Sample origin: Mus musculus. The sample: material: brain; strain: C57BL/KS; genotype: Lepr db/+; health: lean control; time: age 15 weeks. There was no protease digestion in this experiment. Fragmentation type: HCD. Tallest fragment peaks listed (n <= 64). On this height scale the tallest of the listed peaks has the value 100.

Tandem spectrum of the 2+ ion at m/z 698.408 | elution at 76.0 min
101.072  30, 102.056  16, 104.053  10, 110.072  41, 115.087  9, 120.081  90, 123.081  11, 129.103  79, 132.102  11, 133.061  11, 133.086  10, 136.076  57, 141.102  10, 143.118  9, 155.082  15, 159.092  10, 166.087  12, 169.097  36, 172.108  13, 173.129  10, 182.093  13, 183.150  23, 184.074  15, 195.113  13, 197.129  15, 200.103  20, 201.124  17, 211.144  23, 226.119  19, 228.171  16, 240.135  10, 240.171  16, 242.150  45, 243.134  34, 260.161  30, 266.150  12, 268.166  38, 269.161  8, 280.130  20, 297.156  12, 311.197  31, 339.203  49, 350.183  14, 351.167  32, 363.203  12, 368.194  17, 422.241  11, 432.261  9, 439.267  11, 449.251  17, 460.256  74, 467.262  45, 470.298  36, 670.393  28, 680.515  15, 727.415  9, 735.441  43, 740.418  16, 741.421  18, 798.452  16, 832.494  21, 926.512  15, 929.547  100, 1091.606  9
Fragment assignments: y1 +I at 132.102; y2 +Q at 260.161; y4 +PL at 470.298; y7 +PPA at 735.441; y8 +P at 832.494; y9 +P at 929.547; b2 +QA at 200.103; b3 +P at 297.156; b4 +A at 368.194; b5 +V at 467.262; b10 at 926.512; y2-H2O at 242.150; y2-NH3 at 243.134; b2-H2O at 182.093; b3-NH3 at 280.130; b4-H2O at 350.183; b4-NH3 at 351.167; b5-H2O at 449.251; a1 at 101.072; a2 at 172.108; a3 at 269.161; a5 at 439.267; int APA at 240.135; int PPA at 266.150; int PAV at 268.166; int PLQ at 339.203; int PPPA at 363.203; int PPPPA at 460.256
Top hit: QAPAVPPPPAPLQI [99%]
PTMs: none | Formula: C66H106N16O17 | Calculated monoisotopic mass: 1394.7922 Da | From protein: Actin-binding protein WASF1 (Wasf1, Q8R5H6) | Position in protein: 364-377 | Residues the ladder does not order: Q1-A2, P8-A10, P11-L12